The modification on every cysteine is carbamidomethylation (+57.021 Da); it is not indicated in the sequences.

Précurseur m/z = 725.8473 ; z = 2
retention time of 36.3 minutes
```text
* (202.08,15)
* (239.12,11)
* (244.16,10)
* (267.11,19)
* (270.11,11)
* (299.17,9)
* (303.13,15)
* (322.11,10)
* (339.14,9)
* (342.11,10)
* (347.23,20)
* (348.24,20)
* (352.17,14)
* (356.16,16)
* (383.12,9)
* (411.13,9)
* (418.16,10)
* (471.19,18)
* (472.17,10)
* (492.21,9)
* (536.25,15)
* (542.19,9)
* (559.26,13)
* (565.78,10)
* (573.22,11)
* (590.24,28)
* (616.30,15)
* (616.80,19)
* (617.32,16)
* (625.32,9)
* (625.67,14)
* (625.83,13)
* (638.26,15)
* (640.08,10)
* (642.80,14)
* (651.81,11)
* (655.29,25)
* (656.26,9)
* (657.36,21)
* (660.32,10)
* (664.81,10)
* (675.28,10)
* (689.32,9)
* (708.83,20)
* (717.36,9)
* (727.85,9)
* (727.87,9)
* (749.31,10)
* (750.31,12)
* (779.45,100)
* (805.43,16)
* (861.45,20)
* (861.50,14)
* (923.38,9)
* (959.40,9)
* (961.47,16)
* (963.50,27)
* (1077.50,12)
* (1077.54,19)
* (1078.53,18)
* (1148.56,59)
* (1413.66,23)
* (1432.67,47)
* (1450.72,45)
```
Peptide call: NSTADTGFFYVTK
Probability: 0.99
PTMs: none
Chemical formula: C66H95N15O22
Error: +1.7 ppm
Matched intensity: 31%
Bonds covered: 6 of 12
Taxon: Caulobacter vibrioides
Neutral mass: 1449.680 Da
Residues the ladder does not order: N1-S2, D5-T6, G7-F8, F9-Y10, V11-K13
Peaks accounted for: 1148.56 is y10+, 590.24 is b6+, 657.36 is y5+, 347.23 is y3+, 861.45 is y7+, 1077.54 is y9+, 616.80 is y11-NH3++, 471.19 is b5-H2O+, 356.16 is b4-H2O+, 303.13 is b3+, 616.30 is y11-H2O++, 202.08 is b2+, 352.17 is int GFF, 573.22 is b6-NH3+, 472.17 is b5-NH3+, 565.78 is y10-H2O++, 660.32 is y12-NH3++, 625.32 is y11++, 923.38 is b9-H2O+

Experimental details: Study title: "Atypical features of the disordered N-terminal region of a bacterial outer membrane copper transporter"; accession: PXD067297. The sample was obtained from Caulobacter vibrioides NA1000. Protein cleavage by trypsin. Run on timsTOF Pro.